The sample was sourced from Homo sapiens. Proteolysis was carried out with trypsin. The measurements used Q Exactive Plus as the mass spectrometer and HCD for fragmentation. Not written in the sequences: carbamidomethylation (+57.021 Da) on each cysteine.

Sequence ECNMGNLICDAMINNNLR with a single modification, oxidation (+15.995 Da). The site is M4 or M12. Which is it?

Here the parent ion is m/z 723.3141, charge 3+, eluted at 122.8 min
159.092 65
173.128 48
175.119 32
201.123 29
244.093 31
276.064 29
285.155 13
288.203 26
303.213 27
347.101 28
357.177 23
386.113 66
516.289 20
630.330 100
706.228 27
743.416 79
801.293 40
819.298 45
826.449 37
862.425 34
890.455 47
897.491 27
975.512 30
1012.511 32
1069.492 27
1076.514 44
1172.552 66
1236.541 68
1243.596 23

M12 accounts for y7 at 890.455, y9 at 1076.514 and y10 at 1236.541, which M4 cannot do. The modification lies on M12, hence ECNMGNLICDAM(ox)INNNLR.

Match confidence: very strong, 99%
Peak identities:
175.119,y1
276.064,int CD
285.155,int GNL
288.203,y2
347.101,int CDA
386.113,b3-H2O
516.289,y4
630.330,y5
706.228,b6
743.416,y6
826.449,y7-CH4SO
890.455,y7
897.491,y8-CH4SO
1012.511,y9-CH4SO
1076.514,y9
1172.552,y10-CH4SO
1236.541,y10